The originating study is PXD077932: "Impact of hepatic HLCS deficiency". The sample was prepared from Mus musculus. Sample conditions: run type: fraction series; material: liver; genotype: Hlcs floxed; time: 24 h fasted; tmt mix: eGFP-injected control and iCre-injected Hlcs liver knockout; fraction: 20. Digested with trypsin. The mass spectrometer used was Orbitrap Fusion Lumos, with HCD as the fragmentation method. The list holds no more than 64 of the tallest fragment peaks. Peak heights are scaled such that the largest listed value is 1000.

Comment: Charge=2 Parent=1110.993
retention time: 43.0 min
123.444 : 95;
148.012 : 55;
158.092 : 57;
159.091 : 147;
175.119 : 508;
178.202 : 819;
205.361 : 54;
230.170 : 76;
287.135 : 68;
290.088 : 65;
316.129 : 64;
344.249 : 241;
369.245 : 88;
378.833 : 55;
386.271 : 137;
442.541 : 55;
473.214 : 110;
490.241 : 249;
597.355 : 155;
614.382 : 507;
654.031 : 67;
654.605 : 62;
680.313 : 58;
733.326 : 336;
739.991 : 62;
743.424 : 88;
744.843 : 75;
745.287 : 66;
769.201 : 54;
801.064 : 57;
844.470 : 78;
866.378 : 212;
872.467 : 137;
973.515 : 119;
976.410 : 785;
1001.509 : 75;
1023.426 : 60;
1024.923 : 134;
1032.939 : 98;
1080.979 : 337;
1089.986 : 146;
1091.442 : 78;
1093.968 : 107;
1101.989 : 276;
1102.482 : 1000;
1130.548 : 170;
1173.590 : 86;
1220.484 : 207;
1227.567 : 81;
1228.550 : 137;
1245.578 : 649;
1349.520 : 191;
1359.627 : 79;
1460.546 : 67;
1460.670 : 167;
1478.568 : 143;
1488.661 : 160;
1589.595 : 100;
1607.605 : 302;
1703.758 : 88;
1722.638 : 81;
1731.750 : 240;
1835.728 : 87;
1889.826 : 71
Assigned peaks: {"y1": 175.119, "y3": 490.241, "y6": 733.326, "y8": 976.410, "y9": 1091.442, "y10": 1220.484, "y11": 1349.520, "y12": 1478.568, "y13": 1607.605, "y14": 1722.638, "y15": 1835.728, "b1": 386.271, "b3": 614.382, "b4": 743.424, "b5": 872.467, "b6": 1001.509, "b7": 1130.548, "b8": 1245.578, "b9": 1359.627, "b9(2+)": 680.313, "b10": 1488.661, "b10(2+)": 744.843, "b13": 1731.750, "b13(2+)": 866.378, "y1-17": 158.092, "y2-17": 287.135, "y3-17": 473.214, "y12-18": 1460.546, "y13-18": 1589.595, "b3-17": 597.355, "b8-18": 1227.567, "b8-17": 1228.550, "a5": 844.470, "a6": 973.515, "a10": 1460.670, "a13": 1703.758, "prec-18(2+)": 1101.989, "prec-17(2+)": 1102.482, "int EW": 316.129, "imm W": 159.091, "tag ion": 230.170}
Rank 1: (tmt)-RLDEEEEDNEGGEWER 99%
Theoretical neutral mass: 2219.9770 Da | Explained intensity: 74% | Species: Mus musculus | Neutral mass: 2219.971 Da